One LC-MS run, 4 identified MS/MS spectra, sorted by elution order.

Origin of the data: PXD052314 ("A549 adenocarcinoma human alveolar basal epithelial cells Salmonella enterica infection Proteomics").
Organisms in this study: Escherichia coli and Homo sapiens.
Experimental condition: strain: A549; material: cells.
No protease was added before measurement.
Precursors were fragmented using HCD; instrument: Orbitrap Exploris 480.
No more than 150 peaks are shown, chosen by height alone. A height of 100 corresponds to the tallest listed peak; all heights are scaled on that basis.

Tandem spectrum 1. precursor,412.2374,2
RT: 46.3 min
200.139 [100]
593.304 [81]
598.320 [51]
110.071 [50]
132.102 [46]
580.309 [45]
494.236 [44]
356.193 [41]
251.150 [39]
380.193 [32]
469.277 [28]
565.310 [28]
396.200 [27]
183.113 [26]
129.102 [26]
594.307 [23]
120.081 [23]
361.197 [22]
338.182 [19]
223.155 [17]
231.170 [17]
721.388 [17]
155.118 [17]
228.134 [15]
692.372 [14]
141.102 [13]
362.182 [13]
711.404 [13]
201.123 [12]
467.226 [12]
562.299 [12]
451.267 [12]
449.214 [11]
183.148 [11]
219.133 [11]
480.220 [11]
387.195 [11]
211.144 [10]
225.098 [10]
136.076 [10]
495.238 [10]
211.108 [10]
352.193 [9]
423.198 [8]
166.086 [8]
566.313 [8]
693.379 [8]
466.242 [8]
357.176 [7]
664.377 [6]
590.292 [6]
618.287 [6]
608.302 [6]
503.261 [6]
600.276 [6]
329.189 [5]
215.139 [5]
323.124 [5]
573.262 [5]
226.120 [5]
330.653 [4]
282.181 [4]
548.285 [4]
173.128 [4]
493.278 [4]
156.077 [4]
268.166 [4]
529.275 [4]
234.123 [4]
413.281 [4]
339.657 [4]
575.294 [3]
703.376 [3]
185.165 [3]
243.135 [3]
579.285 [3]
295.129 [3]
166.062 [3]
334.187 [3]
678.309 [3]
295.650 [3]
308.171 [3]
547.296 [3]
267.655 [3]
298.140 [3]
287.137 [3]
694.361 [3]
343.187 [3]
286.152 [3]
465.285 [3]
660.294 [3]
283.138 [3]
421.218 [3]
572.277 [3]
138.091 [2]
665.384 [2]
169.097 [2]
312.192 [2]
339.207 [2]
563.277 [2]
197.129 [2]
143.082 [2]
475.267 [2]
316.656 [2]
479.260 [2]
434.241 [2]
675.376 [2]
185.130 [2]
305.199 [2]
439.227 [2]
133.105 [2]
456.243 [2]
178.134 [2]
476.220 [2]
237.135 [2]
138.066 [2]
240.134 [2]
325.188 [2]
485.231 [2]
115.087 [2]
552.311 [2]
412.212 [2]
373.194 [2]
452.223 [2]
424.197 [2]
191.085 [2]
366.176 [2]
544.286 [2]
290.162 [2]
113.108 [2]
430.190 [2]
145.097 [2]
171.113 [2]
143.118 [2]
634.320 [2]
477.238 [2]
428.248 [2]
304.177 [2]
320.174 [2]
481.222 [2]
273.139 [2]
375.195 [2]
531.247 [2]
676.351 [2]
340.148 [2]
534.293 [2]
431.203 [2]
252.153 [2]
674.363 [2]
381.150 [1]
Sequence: HIGDAVVI
P(correct): 0.99
Bonds covered: 6 of 7
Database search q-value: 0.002
From protein: Proliferating cell nuclear antigen (PCNA, P12004)
Protein positions: 153-160
Marked peaks:
| m/z | ion |
|---|---|
| 593.304 | b6 |
| 110.071 | imm(H) |
| 132.102 | y1 |
| 494.236 | b5 |
| 251.150 | b2 |
| 565.310 | a6 |
| 594.307 | b6 13C |
| 223.155 | a2 |
| 231.170 | y2 |
| 692.372 | b7 |
| 495.238 | b5 13C |
| 423.198 | b4 |
| 566.313 | a6 13C |
| 693.379 | b7 13C |
| 466.242 | a5 |
| 357.176 | internal IGDA |
| 664.377 | a7 |
| 575.294 | b6-H2O |
| 308.171 | b3 |
| 665.384 | a7 13C |
| 133.105 | y1 13C |
| 476.220 | b5-H2O |
| 290.162 | b3-H2O |
| 252.153 | b2 13C |
| 674.363 | b7-H2O |

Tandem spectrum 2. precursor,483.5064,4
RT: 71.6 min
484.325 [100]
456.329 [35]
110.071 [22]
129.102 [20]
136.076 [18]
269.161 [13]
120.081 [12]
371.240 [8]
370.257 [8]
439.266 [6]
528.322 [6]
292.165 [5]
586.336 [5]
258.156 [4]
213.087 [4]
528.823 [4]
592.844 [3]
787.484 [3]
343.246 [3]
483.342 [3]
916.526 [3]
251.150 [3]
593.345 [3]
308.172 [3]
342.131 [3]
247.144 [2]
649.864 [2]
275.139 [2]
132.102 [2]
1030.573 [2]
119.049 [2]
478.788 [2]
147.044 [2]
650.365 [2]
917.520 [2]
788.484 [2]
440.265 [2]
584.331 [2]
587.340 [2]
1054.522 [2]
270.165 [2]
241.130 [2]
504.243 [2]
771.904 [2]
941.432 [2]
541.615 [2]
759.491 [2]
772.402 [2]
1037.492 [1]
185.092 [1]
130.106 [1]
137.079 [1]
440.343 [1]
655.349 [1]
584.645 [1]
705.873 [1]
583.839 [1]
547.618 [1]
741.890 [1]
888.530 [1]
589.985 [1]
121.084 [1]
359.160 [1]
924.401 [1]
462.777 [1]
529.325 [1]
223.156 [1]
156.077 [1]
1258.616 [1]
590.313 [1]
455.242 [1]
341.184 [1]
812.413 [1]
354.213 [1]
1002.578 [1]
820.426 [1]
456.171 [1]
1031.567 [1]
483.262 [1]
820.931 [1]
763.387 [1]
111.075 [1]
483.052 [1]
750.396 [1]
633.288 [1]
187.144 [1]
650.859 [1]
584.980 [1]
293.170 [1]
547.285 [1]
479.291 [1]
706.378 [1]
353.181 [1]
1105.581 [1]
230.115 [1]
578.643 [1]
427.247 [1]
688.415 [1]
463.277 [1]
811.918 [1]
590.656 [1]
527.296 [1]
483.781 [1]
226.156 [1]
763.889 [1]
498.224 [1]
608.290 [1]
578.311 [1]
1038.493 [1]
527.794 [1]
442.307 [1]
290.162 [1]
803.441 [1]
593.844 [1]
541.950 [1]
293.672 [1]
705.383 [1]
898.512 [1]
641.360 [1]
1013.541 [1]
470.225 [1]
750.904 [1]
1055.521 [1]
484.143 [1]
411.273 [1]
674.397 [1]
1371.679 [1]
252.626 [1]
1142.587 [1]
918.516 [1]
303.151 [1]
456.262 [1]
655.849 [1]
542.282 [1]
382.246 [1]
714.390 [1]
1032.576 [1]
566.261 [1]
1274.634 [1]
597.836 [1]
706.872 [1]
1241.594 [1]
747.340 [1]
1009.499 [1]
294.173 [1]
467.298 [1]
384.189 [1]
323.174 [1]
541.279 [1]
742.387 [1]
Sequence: YKPDENEVRTLFGLHL
P(correct): 0.99
Bonds covered: 13 of 15
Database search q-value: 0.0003
From protein: Bifunctional purine biosynthesis protein ATIC (ATIC, P31939)
Protein positions: 371-386
Marked peaks:
| m/z | ion |
|---|---|
| 110.071 | imm(H) |
| 136.076 | imm(Y) |
| 269.161 | y2 |
| 120.081 | imm(F) |
| 371.240 | internal RTL |
| 439.266 | y4 |
| 528.322 | y9++ |
| 292.165 | b2 |
| 586.336 | y5 |
| 258.156 | internal RT |
| 213.087 | internal PD |
| 528.823 | y9++ 13C |
| 592.844 | y10++ |
| 251.150 | y2-H2O |
| 593.345 | y10++ 13C |
| 308.172 | internal GLH |
| 342.131 | internal PDE |
| 649.864 | y11++ |
| 275.139 | b2-NH3 |
| 132.102 | y1 |
| 478.788 | y8++ |
| 650.365 | y11++ 13C |
| 584.331 | y10-NH3++ |
| 587.340 | y5 13C |
| 270.165 | y2 13C |
| 504.243 | b4 |
| 771.904 | y13++ |
| 772.402 | y13++ 13C |
| 185.092 | internal PD-CO |
| 137.079 | imm(Y) 13C |
| 705.873 | y12-NH3++ |
| 583.839 | y10-H2O++ |
| 547.618 | y14+++ 13C |
| 589.985 | y15+++ |
| 121.084 | imm(F) 13C |
| 529.325 | y9++ 13C2 |
| 455.242 | internal FGLH |
| 341.184 | internal KPD |
| 812.413 | y14-NH3++ 13C |
| 820.426 | y14++ |
| 456.171 | internal PDEN |
| 820.931 | y14++ 13C |
| 763.387 | y13-NH3++ |
| 111.075 | imm(H) 13C |
| 633.288 | b5 |
| 293.170 | b2 13C |
| 547.285 | y14+++ |
| 479.291 | y8++ 13C |
| 706.378 | y12-NH3++ 13C |
| 811.918 | y14-NH3++ |
| 226.156 | internal KP |
| 763.889 | y13-NH3++ 13C |
| 608.290 | b10-NH3++ |
| 593.844 | y10++ 13C2 |
| 705.383 | y12-H2O++ |
| 470.225 | internal KPDE |
| 252.626 | b4++ |
| 382.246 | y3 |
| 714.390 | y12++ |

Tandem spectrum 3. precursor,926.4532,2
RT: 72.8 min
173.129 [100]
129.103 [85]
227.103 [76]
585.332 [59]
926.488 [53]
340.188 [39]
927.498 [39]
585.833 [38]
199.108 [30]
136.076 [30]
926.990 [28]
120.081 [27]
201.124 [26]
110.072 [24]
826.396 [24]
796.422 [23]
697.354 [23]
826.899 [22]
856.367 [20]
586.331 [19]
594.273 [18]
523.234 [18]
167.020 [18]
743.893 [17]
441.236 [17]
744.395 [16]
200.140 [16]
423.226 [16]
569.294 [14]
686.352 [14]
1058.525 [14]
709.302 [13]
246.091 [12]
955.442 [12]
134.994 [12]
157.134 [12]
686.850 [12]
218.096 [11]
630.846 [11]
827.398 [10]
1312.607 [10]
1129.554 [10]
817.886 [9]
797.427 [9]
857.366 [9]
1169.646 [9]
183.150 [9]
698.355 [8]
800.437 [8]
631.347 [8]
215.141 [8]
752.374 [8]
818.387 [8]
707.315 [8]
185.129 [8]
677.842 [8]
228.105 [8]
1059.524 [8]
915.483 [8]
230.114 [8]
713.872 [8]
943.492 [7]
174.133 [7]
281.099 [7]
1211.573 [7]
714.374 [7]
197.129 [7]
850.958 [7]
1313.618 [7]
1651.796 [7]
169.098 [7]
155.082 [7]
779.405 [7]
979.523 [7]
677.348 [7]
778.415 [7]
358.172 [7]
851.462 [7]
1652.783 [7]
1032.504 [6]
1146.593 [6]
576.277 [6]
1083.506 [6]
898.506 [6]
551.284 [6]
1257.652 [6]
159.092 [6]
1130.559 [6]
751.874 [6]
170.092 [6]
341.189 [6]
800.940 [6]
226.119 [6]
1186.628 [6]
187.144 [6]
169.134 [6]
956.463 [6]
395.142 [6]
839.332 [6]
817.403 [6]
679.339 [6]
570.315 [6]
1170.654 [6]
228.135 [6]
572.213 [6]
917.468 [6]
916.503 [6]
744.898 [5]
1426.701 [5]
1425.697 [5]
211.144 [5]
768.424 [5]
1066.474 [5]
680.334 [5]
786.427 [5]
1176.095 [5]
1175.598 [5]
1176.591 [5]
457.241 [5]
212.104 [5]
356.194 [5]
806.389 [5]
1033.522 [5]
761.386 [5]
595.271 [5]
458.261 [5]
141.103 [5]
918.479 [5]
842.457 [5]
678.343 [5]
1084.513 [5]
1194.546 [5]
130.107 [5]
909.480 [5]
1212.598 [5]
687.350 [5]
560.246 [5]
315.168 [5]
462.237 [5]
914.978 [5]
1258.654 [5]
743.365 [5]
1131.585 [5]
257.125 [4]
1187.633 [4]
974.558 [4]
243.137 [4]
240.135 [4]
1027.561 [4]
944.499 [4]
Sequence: TVPELTQQVFDAKNMM
P(correct): 0.99
Bonds covered: 12 of 15
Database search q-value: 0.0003
From protein: Tubulin beta chain (TUBB, P07437)
Protein positions: 285-300
Marked peaks:
| m/z | ion |
|---|---|
| 173.129 | a2 |
| 340.188 | internal PEL |
| 120.081 | imm(F) |
| 201.124 | b2 |
| 826.396 | y14++ |
| 697.354 | internal PELTQQ |
| 826.899 | y14++ 13C |
| 856.367 | y7 |
| 594.273 | y5 |
| 523.234 | y4 |
| 441.236 | internal PELT |
| 569.294 | internal PELTQ |
| 709.302 | y6 |
| 955.442 | y8 |
| 827.398 | y14++ 13C2 |
| 1312.607 | y11 |
| 817.886 | y14-NH3++ |
| 857.366 | y7 13C |
| 698.355 | internal PELTQQ 13C |
| 752.374 | b7-NH3 |
| 818.387 | y14-NH3++ 13C |
| 174.133 | a2 13C |
| 281.099 | y2 |
| 1211.573 | y10 |
| 1313.618 | y11 13C |
| 1651.796 | y14 |
| 979.523 | b9-NH3 |
| 358.172 | internal TQQ |
| 1083.506 | y9 |
| 341.189 | internal PEL 13C |
| 395.142 | y3 |
| 839.332 | y7-NH3 |
| 817.403 | y14-H2O++ |
| 1426.701 | y12 13C |
| 1425.697 | y12 |
| 1066.474 | y9-NH3 |
| 457.241 | internal TQQV |
| 356.194 | internal QQV |
| 595.271 | y5 13C |
| 1084.513 | y9 13C |
| 1194.546 | y10-NH3 |
| 315.168 | internal DAK |
| 462.237 | internal FDAK |

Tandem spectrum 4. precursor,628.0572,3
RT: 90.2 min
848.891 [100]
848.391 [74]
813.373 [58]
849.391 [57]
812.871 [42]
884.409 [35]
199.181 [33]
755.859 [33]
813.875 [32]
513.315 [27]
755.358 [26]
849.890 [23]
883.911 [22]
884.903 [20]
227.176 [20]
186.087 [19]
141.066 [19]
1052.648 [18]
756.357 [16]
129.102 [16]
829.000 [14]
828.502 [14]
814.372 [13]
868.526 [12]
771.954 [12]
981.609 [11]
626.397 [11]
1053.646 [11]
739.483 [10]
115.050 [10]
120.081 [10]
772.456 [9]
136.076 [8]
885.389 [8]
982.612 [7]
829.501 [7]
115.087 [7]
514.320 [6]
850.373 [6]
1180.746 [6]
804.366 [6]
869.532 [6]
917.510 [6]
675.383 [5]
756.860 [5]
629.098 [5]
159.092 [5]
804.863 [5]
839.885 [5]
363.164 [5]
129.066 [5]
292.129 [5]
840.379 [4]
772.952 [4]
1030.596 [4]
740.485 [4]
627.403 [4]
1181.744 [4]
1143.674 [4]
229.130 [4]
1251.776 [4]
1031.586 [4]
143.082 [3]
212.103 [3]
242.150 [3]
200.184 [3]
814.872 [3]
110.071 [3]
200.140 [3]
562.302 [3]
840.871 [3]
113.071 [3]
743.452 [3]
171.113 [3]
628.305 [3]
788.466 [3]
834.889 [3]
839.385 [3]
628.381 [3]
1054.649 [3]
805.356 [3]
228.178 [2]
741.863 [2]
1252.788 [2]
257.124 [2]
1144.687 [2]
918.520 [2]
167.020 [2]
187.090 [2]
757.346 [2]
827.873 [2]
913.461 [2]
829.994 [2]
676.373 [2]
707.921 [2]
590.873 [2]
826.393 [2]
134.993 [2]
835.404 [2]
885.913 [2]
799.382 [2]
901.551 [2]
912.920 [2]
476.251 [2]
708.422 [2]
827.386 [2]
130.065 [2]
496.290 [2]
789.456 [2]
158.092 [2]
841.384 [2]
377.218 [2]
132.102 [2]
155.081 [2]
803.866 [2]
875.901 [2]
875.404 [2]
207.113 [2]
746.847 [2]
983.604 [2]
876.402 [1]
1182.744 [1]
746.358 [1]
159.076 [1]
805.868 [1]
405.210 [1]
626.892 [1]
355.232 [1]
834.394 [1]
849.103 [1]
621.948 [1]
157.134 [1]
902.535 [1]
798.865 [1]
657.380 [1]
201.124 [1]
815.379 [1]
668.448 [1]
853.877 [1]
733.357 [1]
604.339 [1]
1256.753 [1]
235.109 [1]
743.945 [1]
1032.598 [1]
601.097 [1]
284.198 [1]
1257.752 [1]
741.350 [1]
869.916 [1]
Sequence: LLIGAYAKALEIIPRQL
P(correct): 0.99
Bonds covered: 13 of 16
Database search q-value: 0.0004
From protein: T-complex protein 1 subunit eta (CCT7, Q99832)
Protein positions: 433-449
Marked peaks:
| m/z | ion |
|---|---|
| 199.181 | a2 |
| 513.315 | y4 |
| 227.176 | b2 |
| 1052.648 | y9 |
| 829.000 | y15++ 13C |
| 828.502 | y15++ |
| 868.526 | y7 |
| 771.954 | y14++ |
| 981.609 | y8 |
| 626.397 | y5 |
| 1053.646 | y9 13C |
| 739.483 | y6 |
| 772.456 | y14++ 13C |
| 136.076 | imm(Y) |
| 982.612 | y8 13C |
| 829.501 | y15++ 13C2 |
| 514.320 | y4 13C |
| 1180.746 | y10 |
| 869.532 | y7 13C |
| 363.164 | internal GAYA |
| 292.129 | internal GAY |
| 772.952 | y14++ 13C2 |
| 740.485 | y6 13C |
| 627.403 | y5 13C |
| 1181.744 | y10 13C |
| 1143.674 | b11 |
| 1251.776 | y11 |
| 242.150 | y2-H2O |
| 200.184 | a2 13C |
| 743.452 | y13++ |
| 1054.649 | y9 13C2 |
| 228.178 | b2 13C |
| 1252.788 | y11 13C |
| 1144.687 | b11 13C |
| 707.921 | y12++ |
| 590.873 | y10++ |
| 901.551 | b9 |
| 708.422 | y12++ 13C |
| 496.290 | y4-NH3 |
| 132.102 | y1 |
| 1182.744 | y10 13C2 |
| 405.210 | internal IGAY |
| 355.232 | internal LIGA |
| 1256.753 | b12 |
| 284.198 | internal LIG |
| 1257.752 | b12 13C |